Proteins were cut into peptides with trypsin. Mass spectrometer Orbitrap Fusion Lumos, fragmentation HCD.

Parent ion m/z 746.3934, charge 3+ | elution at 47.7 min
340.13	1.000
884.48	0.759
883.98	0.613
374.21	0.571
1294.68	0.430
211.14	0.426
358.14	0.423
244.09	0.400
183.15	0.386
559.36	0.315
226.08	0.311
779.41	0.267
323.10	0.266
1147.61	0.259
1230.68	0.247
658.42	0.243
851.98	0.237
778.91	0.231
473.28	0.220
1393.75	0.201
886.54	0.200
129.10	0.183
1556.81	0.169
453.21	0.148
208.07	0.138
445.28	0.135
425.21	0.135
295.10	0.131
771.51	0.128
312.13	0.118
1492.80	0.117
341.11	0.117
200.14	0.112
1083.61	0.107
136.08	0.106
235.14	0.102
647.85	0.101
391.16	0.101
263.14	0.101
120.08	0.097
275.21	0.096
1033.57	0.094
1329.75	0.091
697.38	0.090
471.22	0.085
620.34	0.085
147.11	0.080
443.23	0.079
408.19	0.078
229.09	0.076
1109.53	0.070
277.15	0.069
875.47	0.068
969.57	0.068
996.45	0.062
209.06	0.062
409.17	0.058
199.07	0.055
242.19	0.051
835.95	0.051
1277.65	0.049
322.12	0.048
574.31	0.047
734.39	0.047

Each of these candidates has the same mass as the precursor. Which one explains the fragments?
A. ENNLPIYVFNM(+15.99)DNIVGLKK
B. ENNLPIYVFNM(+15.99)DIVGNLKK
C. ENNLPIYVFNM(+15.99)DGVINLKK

Candidate B. How many b and y ions match? 17 for A, 19 for B and 17 for C.

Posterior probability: 99%
Ion assignments: y1 at 147.11; y2 at 275.21; y5 at 559.36; y6 at 658.42; y7 at 771.51; y8 at 886.54; y9 at 1033.57; y10 at 1147.61; y10++ at 574.31; y11 at 1294.68; y11++ at 647.85; y12 at 1393.75; y12++ at 697.38; y13 at 1556.81; y13++ at 778.91; y15++ at 883.98; b2 at 244.09; b3 at 358.14; b4 at 471.22; y1-H2O at 129.10; y9-CH4SO at 969.57; y10-CH4SO at 1083.61; y11-CH4SO at 1230.68; y11-NH3 at 1277.65; y12-CH4SO at 1329.75; y15-CH4SO++ at 851.98; y15-NH3++ at 875.47; b2-H2O at 226.08; b3-H2O at 340.13; b3-NH3 at 341.11; b4-H2O at 453.21; a4 at 443.23; int. LP-CO at 183.15; int. LP at 211.14; int. NN at 229.09; int. YV-CO at 235.14; int. LK at 242.19; int. YV at 263.14; int. IY at 277.15; int. PIY at 374.21; int. PIYV at 473.28; int. PIYVF at 620.34; int. PIYVFN at 734.39; F immonium at 120.08; Y immonium at 136.08; y13++ isotope at 779.41; y15++ isotope at 884.48